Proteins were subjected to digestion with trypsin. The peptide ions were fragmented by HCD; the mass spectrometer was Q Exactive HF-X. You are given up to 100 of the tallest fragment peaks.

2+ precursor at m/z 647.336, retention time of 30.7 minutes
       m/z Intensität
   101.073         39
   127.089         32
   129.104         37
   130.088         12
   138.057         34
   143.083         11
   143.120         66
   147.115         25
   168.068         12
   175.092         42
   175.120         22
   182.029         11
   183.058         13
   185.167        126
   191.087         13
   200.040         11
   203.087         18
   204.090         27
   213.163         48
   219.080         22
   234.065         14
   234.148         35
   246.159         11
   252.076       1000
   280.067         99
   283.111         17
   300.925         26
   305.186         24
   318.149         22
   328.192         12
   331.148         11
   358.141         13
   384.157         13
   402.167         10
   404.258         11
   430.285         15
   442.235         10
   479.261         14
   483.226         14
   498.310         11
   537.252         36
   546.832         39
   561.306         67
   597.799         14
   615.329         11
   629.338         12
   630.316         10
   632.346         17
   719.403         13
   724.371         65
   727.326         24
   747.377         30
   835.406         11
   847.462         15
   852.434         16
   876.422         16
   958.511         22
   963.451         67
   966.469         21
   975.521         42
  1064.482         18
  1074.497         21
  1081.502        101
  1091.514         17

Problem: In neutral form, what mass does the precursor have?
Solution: The m/z less the proton mass (1.00728), all multiplied by 2, is 1292.657 Da.

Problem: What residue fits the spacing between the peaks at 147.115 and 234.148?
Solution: The gap is 87.033, which matches serine (S), residue mass 87.032.

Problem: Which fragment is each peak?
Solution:
  101.073 immonium Q
  129.104 y1-H2O
  130.088 y1-NH3
  147.115 y1
  185.167 a2
  213.163 b2
  234.148 y2
  328.192 b3
  358.141 internal DNQ
  442.235 b4
  561.306 y6
  597.799 y11^2
  724.371 y7
  835.406 y8-NH3
  852.434 y8
  966.469 y9
  1064.482 y10-NH3
  1081.502 y10

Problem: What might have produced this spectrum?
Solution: VLDNQYGGNVSK
Confidence: 0.99

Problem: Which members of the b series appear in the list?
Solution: b2, b3 and b4.